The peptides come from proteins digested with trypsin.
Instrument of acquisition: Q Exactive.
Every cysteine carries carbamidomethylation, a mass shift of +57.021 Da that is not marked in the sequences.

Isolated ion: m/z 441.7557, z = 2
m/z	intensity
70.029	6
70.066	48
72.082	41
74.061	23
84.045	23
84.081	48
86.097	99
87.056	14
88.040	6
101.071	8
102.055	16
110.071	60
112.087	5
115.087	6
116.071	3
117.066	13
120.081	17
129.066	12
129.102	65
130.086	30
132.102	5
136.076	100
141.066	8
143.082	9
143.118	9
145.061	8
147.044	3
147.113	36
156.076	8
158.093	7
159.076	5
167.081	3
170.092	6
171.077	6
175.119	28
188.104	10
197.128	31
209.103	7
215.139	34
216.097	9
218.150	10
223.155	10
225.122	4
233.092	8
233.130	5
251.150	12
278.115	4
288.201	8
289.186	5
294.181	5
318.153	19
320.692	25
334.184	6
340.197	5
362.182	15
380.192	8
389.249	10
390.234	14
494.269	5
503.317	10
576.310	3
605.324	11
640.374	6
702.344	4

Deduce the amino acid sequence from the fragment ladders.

The neutral mass is 881.497 Da for the 2+ precursor at m/z 441.7557.

y-ion series, C-terminus onward, starting at 19.018 (water plus a proton):
y1 147.113: +128.095 = K
y2 218.150: +71.037 = A
y3 289.186: +71.036 = A
y4 390.234: +101.048 = T
y5 503.317: +113.083 = L/I
y6 640.374: +137.057 = H
From the last y ion to the intact peptide (MH+): 242.13 = a gap consistent with E + L/I, or K + N

So far the sequence reads <242.13>HLTAAK, with masses in place of the unread parts. Each L may be isoleucine.

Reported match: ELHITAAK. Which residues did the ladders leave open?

242.13 Da is EL, whose residues add up to 242.127.
Whole peptide: calculated 881.497 Da, measured 881.497.

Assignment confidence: 0.99
Interpreted peaks: 74.06 -> imm. T, 84.05 -> imm. E-H2O, 84.08 -> imm. K-NH3, 86.10 -> imm. L/I, 102.06 -> a1, 110.07 -> imm. H, 129.10 -> y1-H2O, 130.09 -> y1-NH3, 147.11 -> y1, 215.14 -> a2, 218.15 -> y2, 225.12 -> b2-H2O, 289.19 -> y3, 320.69 -> y6 2+, 362.18 -> b3-H2O, 380.19 -> b3, 390.23 -> y4, 503.32 -> y5, 576.31 -> b5-H2O, 640.37 -> y6